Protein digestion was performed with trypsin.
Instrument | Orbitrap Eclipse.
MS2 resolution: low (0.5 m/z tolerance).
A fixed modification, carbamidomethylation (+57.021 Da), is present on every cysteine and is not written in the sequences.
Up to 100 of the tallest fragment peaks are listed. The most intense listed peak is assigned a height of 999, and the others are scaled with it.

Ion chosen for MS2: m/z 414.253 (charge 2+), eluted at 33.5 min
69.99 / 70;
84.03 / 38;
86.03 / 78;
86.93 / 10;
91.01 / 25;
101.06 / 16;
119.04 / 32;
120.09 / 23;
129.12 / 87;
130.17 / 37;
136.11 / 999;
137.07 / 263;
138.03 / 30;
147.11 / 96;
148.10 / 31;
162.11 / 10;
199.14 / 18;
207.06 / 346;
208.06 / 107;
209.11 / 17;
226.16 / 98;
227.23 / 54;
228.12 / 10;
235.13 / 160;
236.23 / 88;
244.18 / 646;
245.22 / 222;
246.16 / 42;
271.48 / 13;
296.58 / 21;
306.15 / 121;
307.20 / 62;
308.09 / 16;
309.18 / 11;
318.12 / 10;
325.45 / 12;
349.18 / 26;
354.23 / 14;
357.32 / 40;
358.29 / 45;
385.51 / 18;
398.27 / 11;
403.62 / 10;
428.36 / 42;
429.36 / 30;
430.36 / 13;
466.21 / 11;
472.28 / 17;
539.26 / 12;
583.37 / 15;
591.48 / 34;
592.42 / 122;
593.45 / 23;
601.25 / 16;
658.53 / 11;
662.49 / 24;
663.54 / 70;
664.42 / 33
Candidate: DKNILPK
Estimated confidence: medium, 80%
Measured neutral mass: 826.491 Da
Fragment ions: immonium P = 69.99 | immonium L/I = 86.03 | y1-H2O = 129.12 | y1 = 147.11 | b2-H2O or y2-H2O = 226.16 | y2 or b2 = 244.18 | y3 = 357.32 | b3 = 358.29 | b6-H2O = 663.54